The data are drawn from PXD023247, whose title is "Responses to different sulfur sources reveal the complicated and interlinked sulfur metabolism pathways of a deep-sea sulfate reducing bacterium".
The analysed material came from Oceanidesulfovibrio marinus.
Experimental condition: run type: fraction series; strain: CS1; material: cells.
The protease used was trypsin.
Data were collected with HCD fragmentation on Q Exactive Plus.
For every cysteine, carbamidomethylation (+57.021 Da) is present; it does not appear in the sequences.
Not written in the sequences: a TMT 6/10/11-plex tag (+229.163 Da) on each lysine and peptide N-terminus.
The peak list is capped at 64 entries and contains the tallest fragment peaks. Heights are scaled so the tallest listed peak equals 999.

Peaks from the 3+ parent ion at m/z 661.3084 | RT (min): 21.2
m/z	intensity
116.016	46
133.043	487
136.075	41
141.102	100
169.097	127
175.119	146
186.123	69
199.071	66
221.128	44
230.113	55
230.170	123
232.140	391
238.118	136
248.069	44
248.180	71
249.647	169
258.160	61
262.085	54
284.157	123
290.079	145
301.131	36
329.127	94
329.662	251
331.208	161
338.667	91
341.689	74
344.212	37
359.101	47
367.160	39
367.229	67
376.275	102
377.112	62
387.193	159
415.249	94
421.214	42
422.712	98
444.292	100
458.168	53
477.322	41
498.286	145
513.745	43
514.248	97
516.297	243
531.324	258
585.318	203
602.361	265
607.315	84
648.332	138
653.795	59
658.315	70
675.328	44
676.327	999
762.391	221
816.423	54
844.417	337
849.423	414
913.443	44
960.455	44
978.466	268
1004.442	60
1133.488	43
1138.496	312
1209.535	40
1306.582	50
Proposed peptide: NATCPACESCASLVGR (prob. 99%)
Molecular formula: C75[13C]4H133N24[15N]O28S3; Calculated mass: 1980.9019 Da
Fragment matches:
- b(4), 676.33
- immonium C(cam), 133.04
- y(8), 849.42
- y(2), 232.14
- b(6), 844.42
- y(10), 1138.50
- y(9), 978.47
- y(6), 602.36
- y(5), 531.32
- b(3), 516.30
- y(7), 762.39
- y(3), 331.21
- y(1), 175.12
- b(3)-H2O, 498.29
- int CE, 290.08
- a(4), 648.33
- int PA, 169.10
- intact tag, 230.17
- int PA-CO, 141.10
- y(4), 444.29
- int CPA, 329.13
- b(2), 415.25
- b(4)-H2O, 658.32
- int CES, 377.11
- b(7), 1004.44
- y(12)²⁺, 653.80
- int TC, 262.09
- a(6), 816.42
- int PACE, 458.17
- y(12), 1306.58
- int CES-H2O, 359.10
- y(9)-H2O, 960.46
- int SC, 248.07
- b(8), 1133.49
- y(11), 1209.54
- b(1), 344.21